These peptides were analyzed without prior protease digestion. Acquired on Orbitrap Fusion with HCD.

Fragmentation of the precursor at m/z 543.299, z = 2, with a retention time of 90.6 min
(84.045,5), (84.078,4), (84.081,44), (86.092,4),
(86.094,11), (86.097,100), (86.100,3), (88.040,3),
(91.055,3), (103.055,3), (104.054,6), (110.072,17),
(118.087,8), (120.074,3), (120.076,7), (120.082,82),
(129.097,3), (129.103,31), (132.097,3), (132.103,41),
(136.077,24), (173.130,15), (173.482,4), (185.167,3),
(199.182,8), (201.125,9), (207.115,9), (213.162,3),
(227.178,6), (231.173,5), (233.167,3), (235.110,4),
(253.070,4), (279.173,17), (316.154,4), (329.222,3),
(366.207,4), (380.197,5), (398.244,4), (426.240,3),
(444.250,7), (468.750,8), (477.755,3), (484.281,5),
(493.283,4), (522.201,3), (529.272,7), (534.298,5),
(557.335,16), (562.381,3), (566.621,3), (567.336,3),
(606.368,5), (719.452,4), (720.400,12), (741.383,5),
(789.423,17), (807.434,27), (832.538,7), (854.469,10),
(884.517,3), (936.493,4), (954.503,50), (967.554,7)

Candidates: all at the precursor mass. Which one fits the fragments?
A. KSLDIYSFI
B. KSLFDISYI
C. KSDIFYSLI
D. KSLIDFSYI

Candidate A: KSLDIYSFI. Matching the b and y ions to the spectrum gives 11 for A, 4 for B, 4 for C and 7 for D.

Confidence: confident, 99%
Peak labels: y1 132.103 | y2 279.173 | y3 366.207 | y4 529.272 | b3 329.222 | b4 444.250 | b5 557.335 | b6 720.400 | b7 807.434 | b8 954.503 | b8++ 477.755 | b4-H2O 426.240 | b7-H2O 789.423 | b8-H2O 936.493 | b8-H2O++ 468.750 | precursor-H2O++ 534.298 | int. SL-CO 173.130 | int. SL 201.125 | int. SF-CO 207.115 | int. SF 235.110 | int. SLD 316.154 | immonium K-NH3 84.081 | immonium L/I 86.097 | immonium D 88.040 | immonium F 120.082 | immonium Y 136.077